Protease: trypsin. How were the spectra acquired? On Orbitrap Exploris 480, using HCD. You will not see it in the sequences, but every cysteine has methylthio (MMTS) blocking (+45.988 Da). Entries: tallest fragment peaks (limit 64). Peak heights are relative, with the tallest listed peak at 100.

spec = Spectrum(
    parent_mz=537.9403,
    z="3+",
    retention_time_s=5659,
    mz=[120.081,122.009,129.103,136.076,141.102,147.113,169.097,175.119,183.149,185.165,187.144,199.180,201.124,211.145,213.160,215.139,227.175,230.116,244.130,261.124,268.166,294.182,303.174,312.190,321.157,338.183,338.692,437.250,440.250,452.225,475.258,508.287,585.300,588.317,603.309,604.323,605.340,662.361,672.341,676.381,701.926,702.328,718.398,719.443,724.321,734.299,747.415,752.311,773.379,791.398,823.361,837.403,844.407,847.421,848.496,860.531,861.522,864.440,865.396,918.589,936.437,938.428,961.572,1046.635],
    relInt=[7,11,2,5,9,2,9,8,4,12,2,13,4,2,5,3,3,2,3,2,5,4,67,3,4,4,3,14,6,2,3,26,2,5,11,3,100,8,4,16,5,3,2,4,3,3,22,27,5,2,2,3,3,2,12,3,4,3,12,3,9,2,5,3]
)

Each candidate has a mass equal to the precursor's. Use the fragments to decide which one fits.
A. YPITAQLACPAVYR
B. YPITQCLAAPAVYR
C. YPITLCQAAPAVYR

B, that is, YPITQCLAAPAVYR. Compare the matched b and y ions: 8 for A, 15 for B and 13 for C.

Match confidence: 99%
Interpreted peaks:
136.08: imm(Y)
141.10: int AP-CO
169.10: int AP
175.12: y1
183.15: int PI-CO
187.14: int IT-CO
211.15: int PI
215.14: int IT
230.12: int TQ
261.12: b2
268.17: int PAV
294.18: int PIT-H2O
303.17: y5^2+
312.19: int PIT
321.16: y2-NH3
338.18: y2
338.69: y6^2+
437.25: y3
440.25: int PITQ
475.26: b4
508.29: y4
585.30: b5-H2O
588.32: y5-NH3
603.31: b5
605.34: y5
676.38: y6
702.33: int PITQCL
724.32: a6
734.30: b6-H2O
747.42: y7
752.31: b6
837.40: a7
865.40: b7
936.44: b8